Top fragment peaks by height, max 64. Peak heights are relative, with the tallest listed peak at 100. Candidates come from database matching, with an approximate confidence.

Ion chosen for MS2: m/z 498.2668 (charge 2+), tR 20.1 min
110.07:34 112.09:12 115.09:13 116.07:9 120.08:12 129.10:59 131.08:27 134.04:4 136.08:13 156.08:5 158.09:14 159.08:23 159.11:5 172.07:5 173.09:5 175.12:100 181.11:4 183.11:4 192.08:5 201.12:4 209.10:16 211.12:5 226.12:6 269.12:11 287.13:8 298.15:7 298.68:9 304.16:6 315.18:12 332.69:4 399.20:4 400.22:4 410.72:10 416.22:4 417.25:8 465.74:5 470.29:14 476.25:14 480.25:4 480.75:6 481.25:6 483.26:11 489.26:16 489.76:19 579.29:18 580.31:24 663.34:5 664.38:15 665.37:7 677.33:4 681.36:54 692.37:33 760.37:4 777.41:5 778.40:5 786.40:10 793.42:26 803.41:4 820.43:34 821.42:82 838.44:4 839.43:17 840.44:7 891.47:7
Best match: SARTYLER
Probability: 99%
Mods: none | Monoisotopic mass: 994.5196 Da | Share of listed intensity explained: 64% | Bonds covered: 6 of 7 | Protein match: Proteasome subunit alpha type-1 (PSMA1, P25786) | Location: 167-174 | Neutral mass: 994.519 Da | Residues the ladder does not order: S1-A2
Fragment assignments: [(112.09, "immonium R-NH3"), (131.08, "a2"), (136.08, "immonium Y"), (158.09, "y1-NH3"), (159.08, "b2"), (175.12, "y1"), (287.13, "y2-NH3"), (298.15, "b3-NH3"), (304.16, "y2"), (315.18, "b3"), (399.20, "b4-NH3"), (400.22, "y3-NH3"), (410.72, "y6-NH3++"), (416.22, "b4"), (417.25, "y3"), (489.26, "precursor-H2O++"), (489.76, "precursor-NH3++"), (579.29, "b5"), (580.31, "y4"), (663.34, "y5-H2O"), (664.38, "a6"), (681.36, "y5"), (692.37, "b6"), (793.42, "a7"), (803.41, "b7-H2O"), (820.43, "y6-NH3"), (821.42, "b7"), (891.47, "y7-NH3")]

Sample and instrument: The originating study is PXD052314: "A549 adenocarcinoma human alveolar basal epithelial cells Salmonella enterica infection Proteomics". The study covers Escherichia coli and Homo sapiens. Conditions of this sample: strain: A549; material: cells. No protease was added before measurement. Instrument: Orbitrap Exploris 480, HCD.